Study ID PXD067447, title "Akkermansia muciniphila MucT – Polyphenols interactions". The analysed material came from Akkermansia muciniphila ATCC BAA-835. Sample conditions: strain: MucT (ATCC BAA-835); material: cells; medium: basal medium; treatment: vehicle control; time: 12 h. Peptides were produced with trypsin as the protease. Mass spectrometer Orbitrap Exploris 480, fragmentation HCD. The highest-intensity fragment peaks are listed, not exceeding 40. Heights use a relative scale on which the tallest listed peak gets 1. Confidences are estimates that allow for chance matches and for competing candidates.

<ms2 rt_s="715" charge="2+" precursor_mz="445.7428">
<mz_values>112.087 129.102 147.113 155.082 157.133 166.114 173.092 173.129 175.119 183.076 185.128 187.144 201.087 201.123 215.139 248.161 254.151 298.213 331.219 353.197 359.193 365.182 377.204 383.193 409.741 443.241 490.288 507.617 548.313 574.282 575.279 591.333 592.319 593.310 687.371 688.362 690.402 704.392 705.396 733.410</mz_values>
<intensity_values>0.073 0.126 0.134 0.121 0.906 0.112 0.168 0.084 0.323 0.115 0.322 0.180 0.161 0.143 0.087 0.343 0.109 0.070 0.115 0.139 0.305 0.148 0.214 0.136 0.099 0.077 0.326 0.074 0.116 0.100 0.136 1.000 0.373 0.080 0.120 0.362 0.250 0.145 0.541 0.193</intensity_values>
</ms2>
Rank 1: EAVTIETK (probable, 90%)
Modified residues: none
Chemical formula: C38H67N9O15
Calculated monoisotopic mass: 889.4757 Da
Precursor mass error: -5.2 ppm
Intensity explained: 38%
Backbone bonds with an ion: 6 of 7
Protein's organism: Akkermansia muciniphila
Precursor neutral mass: 889.471 Da
Residues whose order the peaks leave open: E1-A2
Labelled peaks: 129.102 -> y1-H2O, 147.113 -> y1, 173.092 -> a2, 183.076 -> b2-H2O, 201.087 -> b2, 248.161 -> y2, 359.193 -> y3-H2O, 377.204 -> y3, 383.193 -> b4-H2O, 490.288 -> y4, 591.333 -> y5, 690.402 -> y6